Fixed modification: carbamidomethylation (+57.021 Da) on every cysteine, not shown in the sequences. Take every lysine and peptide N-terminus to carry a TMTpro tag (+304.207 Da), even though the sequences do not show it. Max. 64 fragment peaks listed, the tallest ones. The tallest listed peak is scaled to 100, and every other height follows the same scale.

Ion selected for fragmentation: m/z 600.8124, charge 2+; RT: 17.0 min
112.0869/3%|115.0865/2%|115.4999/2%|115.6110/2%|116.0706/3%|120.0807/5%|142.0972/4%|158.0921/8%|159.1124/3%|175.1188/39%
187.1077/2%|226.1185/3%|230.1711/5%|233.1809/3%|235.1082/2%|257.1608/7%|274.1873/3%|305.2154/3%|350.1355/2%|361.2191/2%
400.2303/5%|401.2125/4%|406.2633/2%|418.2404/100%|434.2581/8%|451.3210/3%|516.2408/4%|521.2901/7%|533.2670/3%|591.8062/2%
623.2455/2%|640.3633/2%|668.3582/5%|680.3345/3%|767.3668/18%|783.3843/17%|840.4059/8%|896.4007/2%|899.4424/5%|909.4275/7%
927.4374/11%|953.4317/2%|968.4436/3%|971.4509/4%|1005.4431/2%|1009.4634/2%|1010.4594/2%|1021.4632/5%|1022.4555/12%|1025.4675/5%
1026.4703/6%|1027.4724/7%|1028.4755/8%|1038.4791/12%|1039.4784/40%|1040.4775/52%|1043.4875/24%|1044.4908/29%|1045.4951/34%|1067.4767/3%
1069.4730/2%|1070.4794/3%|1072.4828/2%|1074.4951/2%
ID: ESFDGSVR
ID confidence: very high
PTMs: only the fixed ones | Precursor error: -0.4 ppm | Intensity explained: 50% | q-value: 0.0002 | Protein: Nucleolin (NCL, P19338) | Position in protein: 590-597 | Organism: Homo sapiens | Residues whose order the peaks leave open: none
Fragment annotation: 112.09 -> Imm-R-NH3 | 120.08 -> Imm-F | 158.09 -> y1-NH3 | 159.11 -> internal SV-CO | 175.12 -> y1 | 187.11 -> internal SV | 235.11 -> internal SF | 257.16 -> y2-NH3 | 274.19 -> y2 | 305.22 -> whole tag | 350.14 -> internal SFD | 361.22 -> y3 | 400.23 -> y4-H2O | 401.21 -> y4-NH3 | 406.26 -> a1 | 418.24 -> y4 | 434.26 -> b1 | 516.24 -> y5-NH3 | 521.29 -> b2 | 533.27 -> y5 | 591.81 -> precursor-H2O++ | 640.36 -> a3 | 668.36 -> b3 | 680.33 -> y6 | 767.37 -> y7 | 783.38 -> b4 | 840.41 -> b5 | 899.44 -> a6 | 909.43 -> b6-H2O | 927.44 -> b6

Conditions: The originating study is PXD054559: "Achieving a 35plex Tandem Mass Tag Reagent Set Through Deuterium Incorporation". Sample origin: Homo sapiens. Sample conditions: material: cells. The sample was digested using trypsin. Fragmented using HCD.